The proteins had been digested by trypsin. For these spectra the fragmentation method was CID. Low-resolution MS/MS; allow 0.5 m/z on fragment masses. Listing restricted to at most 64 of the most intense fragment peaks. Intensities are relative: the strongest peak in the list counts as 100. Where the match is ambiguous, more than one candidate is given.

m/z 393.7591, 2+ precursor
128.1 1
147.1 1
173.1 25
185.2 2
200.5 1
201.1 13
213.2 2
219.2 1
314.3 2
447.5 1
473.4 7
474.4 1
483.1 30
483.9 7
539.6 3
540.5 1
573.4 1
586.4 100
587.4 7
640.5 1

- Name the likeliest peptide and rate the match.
  SIINVLK
Match confidence: highly likely
Other possibilities: SLIGIVGK, less likely

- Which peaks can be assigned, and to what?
  147.1 (y1); 173.1 (a2); 201.1 (b2); 473.4 (y4); 474.4 (y4 isotope); 586.4 (y5); 587.4 (y5 isotope); 640.5 (b6)

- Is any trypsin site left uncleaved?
  Missed cleavages: none.

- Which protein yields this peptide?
  Gliding-motility protein MglA (AZI85_01745, A0A150WW34, Bdellovibrio bacteriovorus), residues 186 to 192; number of other genes with the same peptide: 2.